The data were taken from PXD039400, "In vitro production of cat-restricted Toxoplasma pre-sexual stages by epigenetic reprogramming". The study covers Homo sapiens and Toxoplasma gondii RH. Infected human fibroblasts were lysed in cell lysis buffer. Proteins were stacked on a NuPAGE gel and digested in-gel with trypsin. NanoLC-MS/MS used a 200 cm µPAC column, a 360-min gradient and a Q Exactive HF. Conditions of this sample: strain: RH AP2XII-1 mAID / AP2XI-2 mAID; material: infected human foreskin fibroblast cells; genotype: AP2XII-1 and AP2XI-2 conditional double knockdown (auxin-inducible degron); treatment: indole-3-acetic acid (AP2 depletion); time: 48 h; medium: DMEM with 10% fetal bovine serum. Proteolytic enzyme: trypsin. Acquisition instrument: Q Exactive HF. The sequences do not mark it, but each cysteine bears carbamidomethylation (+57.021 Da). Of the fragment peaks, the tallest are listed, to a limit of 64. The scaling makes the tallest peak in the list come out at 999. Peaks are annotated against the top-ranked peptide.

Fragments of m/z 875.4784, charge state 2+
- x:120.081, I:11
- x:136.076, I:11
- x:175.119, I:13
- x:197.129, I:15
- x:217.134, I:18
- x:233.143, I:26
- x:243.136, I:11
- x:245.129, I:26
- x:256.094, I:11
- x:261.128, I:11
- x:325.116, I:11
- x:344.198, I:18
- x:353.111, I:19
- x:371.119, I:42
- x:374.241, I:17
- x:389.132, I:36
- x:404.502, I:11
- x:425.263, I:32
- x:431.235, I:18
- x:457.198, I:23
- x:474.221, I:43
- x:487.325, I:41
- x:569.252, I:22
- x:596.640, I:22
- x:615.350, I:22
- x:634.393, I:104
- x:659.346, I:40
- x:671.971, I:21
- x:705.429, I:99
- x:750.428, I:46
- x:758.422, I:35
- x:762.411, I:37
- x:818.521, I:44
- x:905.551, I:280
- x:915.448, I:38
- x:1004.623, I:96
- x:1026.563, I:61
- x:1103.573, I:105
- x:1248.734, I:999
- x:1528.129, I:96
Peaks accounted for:
m/z 374.241: y4
m/z 487.325: y5
m/z 634.393: y6
m/z 705.429: y7
m/z 818.521: y8
m/z 905.551: y9
m/z 1004.623: y10
m/z 1248.734: y12
m/z 389.132: b4
m/z 256.094: b3-H2O
m/z 371.119: b4-H2O
m/z 217.134: PF-CO internal
m/z 245.129: PF internal
m/z 344.198: PFV internal
m/z 615.350: PFVSLA internal
m/z 120.081: immonium F
Likeliest peptide: EGSDLPFVSLAFLGGLK (secure)
Modified residues: none; Calculated monoisotopic mass: 1748.9349 Da; Precursor error: +4.2 ppm; Matched intensity: 71%; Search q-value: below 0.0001